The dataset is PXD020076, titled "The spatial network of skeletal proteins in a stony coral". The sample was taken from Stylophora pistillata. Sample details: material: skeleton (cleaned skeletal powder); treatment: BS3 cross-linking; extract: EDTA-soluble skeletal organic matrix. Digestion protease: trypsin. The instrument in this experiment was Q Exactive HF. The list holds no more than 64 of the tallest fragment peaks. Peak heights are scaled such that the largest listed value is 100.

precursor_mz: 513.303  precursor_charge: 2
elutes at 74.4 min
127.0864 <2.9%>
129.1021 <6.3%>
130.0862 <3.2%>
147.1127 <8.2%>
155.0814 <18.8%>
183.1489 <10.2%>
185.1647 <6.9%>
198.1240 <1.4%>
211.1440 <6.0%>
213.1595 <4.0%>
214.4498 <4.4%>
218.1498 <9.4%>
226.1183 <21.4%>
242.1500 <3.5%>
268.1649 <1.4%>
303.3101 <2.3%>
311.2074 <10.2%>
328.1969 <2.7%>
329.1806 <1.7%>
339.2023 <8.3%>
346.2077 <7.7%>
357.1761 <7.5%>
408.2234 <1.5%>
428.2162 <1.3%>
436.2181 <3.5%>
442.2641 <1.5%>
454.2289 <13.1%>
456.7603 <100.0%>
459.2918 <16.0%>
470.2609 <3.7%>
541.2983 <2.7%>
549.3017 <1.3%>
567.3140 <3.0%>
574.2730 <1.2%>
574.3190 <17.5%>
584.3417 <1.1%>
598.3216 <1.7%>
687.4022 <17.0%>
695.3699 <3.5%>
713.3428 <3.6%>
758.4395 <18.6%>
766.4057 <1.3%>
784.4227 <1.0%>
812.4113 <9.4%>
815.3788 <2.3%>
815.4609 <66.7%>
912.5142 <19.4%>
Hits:
* IPGAIDLQAK 99%
Mods: none; Chemical formula: C46H80N12O14; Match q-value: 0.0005; Species: Stylophora pistillata; Neutral mass: 1024.591 Da
Ions assigned: 147.1127 -> y_1; 218.1498 -> y_2; 346.2077 -> y_3; 459.2918 -> y_4; 574.3190 -> y_5; 687.4022 -> y_6; 758.4395 -> y_7; 815.4609 -> y_8; 912.5142 -> y_9; 456.7603 -> y_9++; 211.1440 -> b_2; 268.1649 -> b_3; 339.2023 -> b_4; 567.3140 -> b_6; 129.1021 -> y_1-H2O; 130.0862 -> y_1-NH3; 328.1969 -> y_3-H2O; 329.1806 -> y_3-NH3; 442.2641 -> y_4-NH3; 549.3017 -> b_6-H2O; 183.1489 -> a_2; 311.2074 -> a_4; 127.0864 -> internal-PG-CO; 155.0814 -> internal-PG; 226.1183 -> internal-PGA; 242.1500 -> internal-LQ; 357.1761 -> internal-DLQ; 428.2162 -> internal-DLQA; 454.2289 -> internal-PGAID; 470.2609 -> internal-IDLQ